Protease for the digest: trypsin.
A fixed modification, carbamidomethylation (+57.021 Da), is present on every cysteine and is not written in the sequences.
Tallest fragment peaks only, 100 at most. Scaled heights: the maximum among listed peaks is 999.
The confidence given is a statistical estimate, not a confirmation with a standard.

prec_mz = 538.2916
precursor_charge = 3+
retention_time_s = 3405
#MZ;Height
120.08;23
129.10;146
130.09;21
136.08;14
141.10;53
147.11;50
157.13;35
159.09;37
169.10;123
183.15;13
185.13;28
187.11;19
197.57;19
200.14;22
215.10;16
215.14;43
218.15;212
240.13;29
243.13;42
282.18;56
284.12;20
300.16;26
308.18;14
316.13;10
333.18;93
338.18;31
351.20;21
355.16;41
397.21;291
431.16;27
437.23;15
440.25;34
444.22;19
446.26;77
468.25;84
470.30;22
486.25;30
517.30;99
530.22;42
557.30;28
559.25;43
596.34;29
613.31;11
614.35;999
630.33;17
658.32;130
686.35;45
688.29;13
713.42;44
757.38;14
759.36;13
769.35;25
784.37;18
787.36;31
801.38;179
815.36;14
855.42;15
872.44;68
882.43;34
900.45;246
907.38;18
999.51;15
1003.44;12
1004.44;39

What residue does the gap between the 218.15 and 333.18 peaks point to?
The gap is 115.03, which matches aspartate (D), residue mass 115.03.

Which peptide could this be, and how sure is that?
IEKWEDVVPALDAK [0.99]

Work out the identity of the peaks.
y1-H2O 129.10
y1-NH3 130.09
internal PA-CO 141.10
y1 147.11
internal AL-CO 157.13
Imm-W 159.09
internal PA 169.10
internal AL 185.13
internal DV-CO 187.11
y2-H2O 200.14
internal DV 215.10
a2 215.14
y2 218.15
b2 243.13
internal PAL 282.18
internal ALD 300.16
internal WE 316.13
y3 333.18
internal PALD 397.21
internal WED 431.16
internal EKW 444.22
y4 446.26
internal PALDA 468.25
y5 517.30
internal WEDV 530.22
b4 557.30
internal KWED 559.25
y6-H2O 596.34
y11-NH3++ 613.31
y6 614.35
b5 686.35
y7 713.42
b6 801.38
b7-H2O 882.43
b7 900.45
b8 999.51

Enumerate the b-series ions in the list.
b2, b4, b5, b6, b7 and b8.

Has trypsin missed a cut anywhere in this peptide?
Missed cleavage count: 1; located after K3.

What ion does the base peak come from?
m/z 614.35 is y6: the last 6 residues (PALDAK), charge 1+.

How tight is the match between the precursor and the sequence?
The mass error is +1.3 ppm, as the calculated m/z is 538.2909.